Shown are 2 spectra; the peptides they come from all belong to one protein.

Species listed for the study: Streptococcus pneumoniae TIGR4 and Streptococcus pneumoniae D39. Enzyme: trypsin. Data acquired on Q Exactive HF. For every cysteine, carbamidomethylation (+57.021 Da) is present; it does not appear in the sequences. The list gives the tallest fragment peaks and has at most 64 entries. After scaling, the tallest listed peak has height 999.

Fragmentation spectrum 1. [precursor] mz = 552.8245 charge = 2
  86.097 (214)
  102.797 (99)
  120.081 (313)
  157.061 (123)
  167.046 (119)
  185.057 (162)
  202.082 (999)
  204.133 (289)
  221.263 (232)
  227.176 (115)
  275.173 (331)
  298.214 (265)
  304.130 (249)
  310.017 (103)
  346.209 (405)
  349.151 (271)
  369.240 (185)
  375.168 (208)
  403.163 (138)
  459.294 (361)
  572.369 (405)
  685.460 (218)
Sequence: SNFAIILAAGK - near certain
Peak assignments:
86.10 → Imm-L/I
120.08 → Imm-F
185.06 → b2-NH3
202.08 → b2
204.13 → y2
227.18 → int. II
275.17 → y3
298.21 → int. AII
346.21 → y4
349.15 → b3
403.16 → b4-NH3
459.29 → y5
572.37 → y6
685.46 → y7

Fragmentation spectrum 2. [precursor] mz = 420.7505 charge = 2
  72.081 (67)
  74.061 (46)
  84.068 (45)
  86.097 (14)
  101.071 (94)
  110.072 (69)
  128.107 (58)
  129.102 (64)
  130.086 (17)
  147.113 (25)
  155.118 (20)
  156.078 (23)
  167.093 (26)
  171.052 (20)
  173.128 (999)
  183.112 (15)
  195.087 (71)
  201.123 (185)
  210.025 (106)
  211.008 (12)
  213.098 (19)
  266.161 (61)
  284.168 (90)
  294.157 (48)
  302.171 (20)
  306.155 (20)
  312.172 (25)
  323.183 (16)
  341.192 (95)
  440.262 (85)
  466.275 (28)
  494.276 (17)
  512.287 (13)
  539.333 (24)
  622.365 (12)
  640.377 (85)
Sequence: TVTVVGHK - near certain
Peak assignments:
72.08 → Imm-V
74.06 → a1
110.07 → Imm-H
129.10 → y1-H2O
130.09 → y1-NH3
147.11 → y1
167.09 → int. GH-CO
173.13 → a2
183.11 → b2-H2O
195.09 → int. GH
201.12 → b2
266.16 → y2-H2O
284.17 → y2
294.16 → int. VGH
302.17 → b3
323.18 → y3-H2O
341.19 → y3
440.26 → y4
539.33 → y5
622.37 → y6-H2O
640.38 → y6

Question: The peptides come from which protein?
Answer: Bifunctional protein GlmU (glmU, Q04KU2, Streptococcus pneumoniae).

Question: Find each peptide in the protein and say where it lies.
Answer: SNFAIILAAGK (2-12), TVTVVGHK (48-55).

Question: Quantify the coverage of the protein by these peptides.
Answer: Coverage by residue: 19 of 459 (4%).